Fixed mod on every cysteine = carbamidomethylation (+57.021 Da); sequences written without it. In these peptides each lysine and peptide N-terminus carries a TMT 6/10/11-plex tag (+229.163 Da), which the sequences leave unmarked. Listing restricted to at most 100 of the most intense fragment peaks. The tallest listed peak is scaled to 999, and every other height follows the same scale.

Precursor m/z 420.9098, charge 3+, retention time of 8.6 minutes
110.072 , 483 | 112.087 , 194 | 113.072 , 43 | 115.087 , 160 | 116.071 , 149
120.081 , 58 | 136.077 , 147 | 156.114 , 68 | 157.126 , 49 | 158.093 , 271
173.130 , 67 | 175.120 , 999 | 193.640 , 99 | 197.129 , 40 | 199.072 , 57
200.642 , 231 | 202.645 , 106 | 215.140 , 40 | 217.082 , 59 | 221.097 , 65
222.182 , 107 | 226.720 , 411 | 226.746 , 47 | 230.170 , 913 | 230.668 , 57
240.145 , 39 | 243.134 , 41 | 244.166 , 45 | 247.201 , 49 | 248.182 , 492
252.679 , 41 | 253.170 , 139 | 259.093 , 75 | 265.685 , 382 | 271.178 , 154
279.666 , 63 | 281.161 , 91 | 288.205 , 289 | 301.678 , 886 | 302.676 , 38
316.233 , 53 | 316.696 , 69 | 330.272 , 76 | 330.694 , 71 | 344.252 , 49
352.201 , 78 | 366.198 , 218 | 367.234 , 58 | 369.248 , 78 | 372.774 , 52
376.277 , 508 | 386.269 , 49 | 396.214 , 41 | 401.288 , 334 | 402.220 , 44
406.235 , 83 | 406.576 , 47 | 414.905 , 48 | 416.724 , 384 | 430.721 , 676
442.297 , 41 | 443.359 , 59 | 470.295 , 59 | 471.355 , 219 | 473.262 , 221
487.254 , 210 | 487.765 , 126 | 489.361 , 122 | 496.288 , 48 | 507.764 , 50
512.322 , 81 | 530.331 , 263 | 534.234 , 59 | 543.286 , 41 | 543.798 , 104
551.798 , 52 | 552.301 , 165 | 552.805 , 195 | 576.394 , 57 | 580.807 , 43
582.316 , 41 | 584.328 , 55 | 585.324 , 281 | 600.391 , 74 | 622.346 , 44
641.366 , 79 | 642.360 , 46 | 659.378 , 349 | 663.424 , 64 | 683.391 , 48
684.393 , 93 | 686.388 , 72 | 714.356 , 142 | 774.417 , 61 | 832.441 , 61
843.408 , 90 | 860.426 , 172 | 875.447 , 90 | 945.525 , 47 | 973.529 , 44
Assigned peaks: 175.120 [y1], 288.205 [y2], 401.288 [y3], 530.331 [y4], 659.378 [y5], 774.417 [y6], 875.447 [y7], 386.269 [b1], 193.640 [b1^2], 244.166 [b2^2], 301.678 [b3^2], 366.198 [b4^2], 860.426 [b5], 430.721 [b5^2], 973.529 [b6], 487.254 [b6^2], 543.798 [b7^2], 158.093 [y1-NH3], 271.178 [y2-NH3], 512.322 [y4-H2O], 641.366 [y5-H2O], 642.360 [y5-NH3], 470.295 [b2-NH3], 584.328 [b3-H2O], 585.324 [b3-NH3], 714.356 [b4-NH3], 843.408 [b5-NH3], 832.441 [a5], 945.525 [a6], 414.905 [prec-H2O^3], 199.072 [int(TD-H2O)], 215.140 [int(EL-CO)], 217.082 [int(TD)], 243.134 [int(EL)], 259.093 [int(EE)], 112.087 [imm R-NH3], 230.170 [cleaved tag]
Candidate peptides:
#1 RTDEELLR 90%
Mods: only the fixed ones
Theoretical neutral mass: 1259.7037 Da
Error: +3.1 ppm
Share of listed intensity explained: 51%
Cleavages seen: 7 of 7
Neutral mass: 1259.708 Da

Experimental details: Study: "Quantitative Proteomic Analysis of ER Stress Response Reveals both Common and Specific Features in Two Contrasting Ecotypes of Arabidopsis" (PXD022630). Material from Arabidopsis thaliana was analysed. Digestion protease: trypsin. Fragmentation: HCD; instrument: Q Exactive.